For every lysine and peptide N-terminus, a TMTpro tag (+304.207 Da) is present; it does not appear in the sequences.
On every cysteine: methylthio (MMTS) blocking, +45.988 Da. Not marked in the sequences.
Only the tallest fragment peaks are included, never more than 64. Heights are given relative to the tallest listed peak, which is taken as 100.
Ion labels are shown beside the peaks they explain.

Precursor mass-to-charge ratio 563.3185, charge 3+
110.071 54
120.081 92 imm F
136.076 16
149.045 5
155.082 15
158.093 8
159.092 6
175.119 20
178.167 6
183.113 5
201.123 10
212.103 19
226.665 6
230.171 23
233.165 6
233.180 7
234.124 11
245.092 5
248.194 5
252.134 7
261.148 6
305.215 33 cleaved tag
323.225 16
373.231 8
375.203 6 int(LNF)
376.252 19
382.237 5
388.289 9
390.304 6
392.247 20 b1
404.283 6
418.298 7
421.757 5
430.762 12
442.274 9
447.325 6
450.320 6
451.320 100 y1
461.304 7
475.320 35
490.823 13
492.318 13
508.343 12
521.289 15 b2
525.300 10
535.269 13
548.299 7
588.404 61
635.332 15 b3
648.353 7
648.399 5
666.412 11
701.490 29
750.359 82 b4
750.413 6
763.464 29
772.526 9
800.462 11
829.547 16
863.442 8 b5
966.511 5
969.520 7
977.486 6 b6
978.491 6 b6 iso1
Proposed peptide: SENDLNFIK [very high, 99%]
Mods: only the fixed ones | Chemical formula: C63[13C]14H124N14[15N]4O23 | Mass error: -6.0 ppm | Share of listed intensity explained: 36% | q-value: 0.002 | Protein: Elongation factor 2 (EEF2, P13639) | Protein positions: 82-90 | Specificity: one end was not made by the enzyme | Order taken from the database: F7-I8

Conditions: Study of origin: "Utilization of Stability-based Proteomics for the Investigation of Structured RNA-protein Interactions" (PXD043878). The sample derives from Homo sapiens. Sample conditions: strain: LNCaP; material: nuclear lysate. The protease used was trypsin. Mass spectrometer Orbitrap Exploris 480, fragmentation HCD.